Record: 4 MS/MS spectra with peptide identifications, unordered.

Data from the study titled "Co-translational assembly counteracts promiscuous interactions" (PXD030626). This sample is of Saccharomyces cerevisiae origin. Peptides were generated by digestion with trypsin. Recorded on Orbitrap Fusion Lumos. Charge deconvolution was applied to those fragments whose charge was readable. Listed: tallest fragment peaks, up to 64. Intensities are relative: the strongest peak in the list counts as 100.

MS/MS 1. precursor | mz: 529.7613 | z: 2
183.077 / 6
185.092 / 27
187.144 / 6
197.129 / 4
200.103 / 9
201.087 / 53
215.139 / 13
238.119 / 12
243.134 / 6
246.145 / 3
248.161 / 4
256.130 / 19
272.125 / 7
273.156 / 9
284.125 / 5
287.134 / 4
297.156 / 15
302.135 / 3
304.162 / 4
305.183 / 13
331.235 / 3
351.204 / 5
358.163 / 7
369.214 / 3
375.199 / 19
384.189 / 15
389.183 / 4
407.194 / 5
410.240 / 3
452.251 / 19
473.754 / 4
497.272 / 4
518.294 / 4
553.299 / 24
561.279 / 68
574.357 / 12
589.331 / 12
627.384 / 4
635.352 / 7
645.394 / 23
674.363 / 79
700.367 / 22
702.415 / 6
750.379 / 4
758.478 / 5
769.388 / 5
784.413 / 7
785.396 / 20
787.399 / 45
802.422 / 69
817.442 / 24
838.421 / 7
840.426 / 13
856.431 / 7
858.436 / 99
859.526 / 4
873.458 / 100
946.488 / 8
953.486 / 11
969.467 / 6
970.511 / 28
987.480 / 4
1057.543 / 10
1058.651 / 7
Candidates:
- AEASFTFGTK	very high
Explained intensity: 31% | Bond coverage: 8 of 9 | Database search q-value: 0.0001 | Protein: Nucleoporin NUP2 (NUP2, P32499)
Peak annotations:
| m/z | ion |
|---|---|
| 858.44 | y8 |
| 201.09 | b2 |
| 787.40 | y7 |
| 553.30 | y5 |
| 700.37 | y6 |
| 452.25 | y4 |
| 840.43 | y8-H2O |
| 305.18 | y3 |
| 272.13 | b3 |
| 183.08 | b2-H2O |
| 969.47 | y9-H2O |
| 407.19 | int(ASFT) |
| 769.39 | y7-H2O |
| 987.48 | y9 |
| 248.16 | y2 |

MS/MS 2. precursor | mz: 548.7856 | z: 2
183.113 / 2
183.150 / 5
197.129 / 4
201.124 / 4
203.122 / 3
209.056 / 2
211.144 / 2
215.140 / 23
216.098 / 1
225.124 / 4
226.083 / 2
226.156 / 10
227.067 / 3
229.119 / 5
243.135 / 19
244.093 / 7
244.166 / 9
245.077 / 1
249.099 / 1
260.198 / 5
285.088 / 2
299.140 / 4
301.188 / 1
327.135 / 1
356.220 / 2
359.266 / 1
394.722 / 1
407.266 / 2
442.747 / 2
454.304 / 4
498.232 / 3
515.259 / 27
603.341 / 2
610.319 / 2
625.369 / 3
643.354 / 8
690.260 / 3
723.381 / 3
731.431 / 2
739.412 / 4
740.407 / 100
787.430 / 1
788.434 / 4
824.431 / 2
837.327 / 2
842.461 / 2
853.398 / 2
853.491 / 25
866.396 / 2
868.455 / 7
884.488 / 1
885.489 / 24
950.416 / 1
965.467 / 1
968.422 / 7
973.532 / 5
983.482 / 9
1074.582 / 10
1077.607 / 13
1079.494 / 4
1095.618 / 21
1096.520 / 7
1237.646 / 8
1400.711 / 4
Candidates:
- LDENGNPLPK	high
Explained intensity: 12% | Bond coverage: 6 of 9 | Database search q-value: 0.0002 | Protein: tRNA pseudouridine synthase 1 (PUS1, Q12211)
Peak annotations:
| m/z | ion |
|---|---|
| 226.16 | y2-H2O |
| 983.48 | y9 |
| 244.17 | y2 |
| 868.46 | y8 |
| 229.12 | b2 |
| 454.30 | y4 |
| 739.41 | y7 |
| 201.12 | a2 |
| 625.37 | y6 |
| 965.47 | y9-H2O |

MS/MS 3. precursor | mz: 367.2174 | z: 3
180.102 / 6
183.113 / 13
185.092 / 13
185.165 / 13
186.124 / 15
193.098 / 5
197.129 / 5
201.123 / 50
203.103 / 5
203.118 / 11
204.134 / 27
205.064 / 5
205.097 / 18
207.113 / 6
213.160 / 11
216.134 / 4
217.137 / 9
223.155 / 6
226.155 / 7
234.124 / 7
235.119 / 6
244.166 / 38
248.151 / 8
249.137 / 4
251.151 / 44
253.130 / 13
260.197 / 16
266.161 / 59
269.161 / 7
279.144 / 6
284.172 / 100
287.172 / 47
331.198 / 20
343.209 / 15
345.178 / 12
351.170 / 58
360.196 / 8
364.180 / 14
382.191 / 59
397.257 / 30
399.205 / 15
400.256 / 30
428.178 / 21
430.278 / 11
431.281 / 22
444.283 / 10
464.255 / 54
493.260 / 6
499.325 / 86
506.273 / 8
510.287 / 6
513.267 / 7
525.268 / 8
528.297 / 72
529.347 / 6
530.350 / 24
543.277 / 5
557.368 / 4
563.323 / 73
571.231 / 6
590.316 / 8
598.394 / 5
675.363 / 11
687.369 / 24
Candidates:
- KSEPTIISPK	high
Explained intensity: 8% | Bond coverage: 6 of 9 | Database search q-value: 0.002 | Protein: Actin-binding protein (ABP1, P15891)
Peak annotations:
| m/z | ion |
|---|---|
| 244.17 | y2 |
| 331.20 | y3 |
| 345.18 | b3 |
| 444.28 | y4 |
| 525.27 | b5-H2O |
| 226.16 | y2-H2O |
| 543.28 | b5 |
| 216.13 | b2 |
| 557.37 | y5 |

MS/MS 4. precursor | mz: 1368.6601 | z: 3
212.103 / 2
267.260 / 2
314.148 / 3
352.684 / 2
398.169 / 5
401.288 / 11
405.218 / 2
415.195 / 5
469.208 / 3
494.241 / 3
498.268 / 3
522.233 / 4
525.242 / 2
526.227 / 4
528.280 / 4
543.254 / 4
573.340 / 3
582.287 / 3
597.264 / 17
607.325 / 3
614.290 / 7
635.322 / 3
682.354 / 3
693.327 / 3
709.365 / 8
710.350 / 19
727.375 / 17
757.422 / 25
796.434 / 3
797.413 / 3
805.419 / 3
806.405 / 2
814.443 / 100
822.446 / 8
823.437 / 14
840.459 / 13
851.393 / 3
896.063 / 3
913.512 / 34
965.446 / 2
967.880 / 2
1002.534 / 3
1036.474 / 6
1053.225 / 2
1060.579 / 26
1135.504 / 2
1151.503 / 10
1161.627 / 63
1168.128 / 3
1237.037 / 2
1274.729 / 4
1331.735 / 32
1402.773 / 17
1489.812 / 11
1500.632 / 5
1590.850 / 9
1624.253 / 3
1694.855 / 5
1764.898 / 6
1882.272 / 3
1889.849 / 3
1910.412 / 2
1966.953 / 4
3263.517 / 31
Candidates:
- QTNAQAIIPGYGFLSENADFSDACTSAGITFVGPSGDIIR	high
Protein: Urea amidolyase (DUR1,2, P32528)
Peak annotations:
| m/z | ion |
|---|---|
| 814.44 | y8 |
| 1161.63 | y11 |
| 913.51 | y9 |
| 1331.74 | y13 |
| 1060.58 | y10 |
| 757.42 | y7 |
| 710.35 | b7-NH3 |
| 597.26 | b6-NH3 |
| 727.38 | b7 |
| 1402.77 | y14 |
| 823.44 | b8-NH3 |
| 840.46 | b8 |
| 401.29 | y3 |
| 1489.81 | y15 |
| 1590.85 | y16 |
| 822.45 | b8-H2O |
| 709.37 | b7-H2O |
| 614.29 | b6 |
| 1764.90 | y18 |
| 398.17 | b4-NH3 |
| 415.20 | b4 |
| 526.23 | b5-NH3 |
| 543.25 | b5 |
| 1966.95 | y20 |
| 522.23 | int(PGYGF) |
| 635.32 | int(PGYGFL) |
| 573.34 | y5 |
| 1624.25 | y32-NH3(2+) |
| 314.15 | int(NAQ) |
| 796.43 | y8-H2O |
| 797.41 | y8-NH3 |
| 525.24 | b5-H2O |
| 212.10 | b2-H2O |